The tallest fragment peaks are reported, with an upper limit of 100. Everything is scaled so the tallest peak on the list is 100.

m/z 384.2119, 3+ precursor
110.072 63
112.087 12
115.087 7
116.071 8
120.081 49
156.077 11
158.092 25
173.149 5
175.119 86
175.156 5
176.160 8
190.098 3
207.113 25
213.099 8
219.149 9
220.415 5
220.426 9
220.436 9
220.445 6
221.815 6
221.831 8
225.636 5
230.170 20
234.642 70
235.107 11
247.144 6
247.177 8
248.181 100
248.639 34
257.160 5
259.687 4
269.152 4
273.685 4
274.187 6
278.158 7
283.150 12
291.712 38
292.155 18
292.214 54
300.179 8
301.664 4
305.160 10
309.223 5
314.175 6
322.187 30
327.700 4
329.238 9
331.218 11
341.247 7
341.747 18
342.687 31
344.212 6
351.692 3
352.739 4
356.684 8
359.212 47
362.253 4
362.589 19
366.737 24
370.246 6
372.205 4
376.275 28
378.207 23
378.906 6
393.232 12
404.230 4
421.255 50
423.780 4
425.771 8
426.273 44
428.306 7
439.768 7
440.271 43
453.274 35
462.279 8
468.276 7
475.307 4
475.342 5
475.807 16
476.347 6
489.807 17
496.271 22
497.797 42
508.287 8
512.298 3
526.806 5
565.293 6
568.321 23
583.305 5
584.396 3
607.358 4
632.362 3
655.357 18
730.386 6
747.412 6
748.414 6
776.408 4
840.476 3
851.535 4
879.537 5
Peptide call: [TMT6plex]-EHSFVFR
Certainty: very strong, 99%
Formula: C51[13C]4H80N13[15N]O13; Monoisotopic mass: 1149.6134 Da; Precursor mass error: +0.4 ppm; Bonds covered: 6 of 6; Precursor neutral mass: 1149.614 Da
Labelled peaks: {"y1": 175.119, "y2": 322.187, "y3": 421.255, "y4": 568.321, "y5": 655.357, "b1": 359.212, "b2": 496.271, "b2^2": 248.639, "b3": 583.305, "b3^2": 292.155, "y1-NH3": 158.092, "y2-NH3": 305.160, "y3-NH3": 404.230, "b3-H2O": 565.293, "b3-H2O^2": 283.150, "b4-H2O^2": 356.684, "a1": 331.218, "a2": 468.276, "prec-H2O^3": 378.207, "immonium H": 110.072, "immonium R-NH3": 112.087, "immonium F": 120.081, "whole tag": 230.170}

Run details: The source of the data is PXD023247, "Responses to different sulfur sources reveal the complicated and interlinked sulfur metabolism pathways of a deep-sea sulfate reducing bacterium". The specimen is from Oceanidesulfovibrio marinus. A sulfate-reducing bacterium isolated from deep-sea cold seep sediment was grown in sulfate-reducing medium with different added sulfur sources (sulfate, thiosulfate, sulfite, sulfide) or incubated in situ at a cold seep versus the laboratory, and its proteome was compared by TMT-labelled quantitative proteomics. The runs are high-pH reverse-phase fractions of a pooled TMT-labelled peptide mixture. The protease here was trypsin. Mass spectrometer: Q Exactive Plus. Fragmentation method: HCD.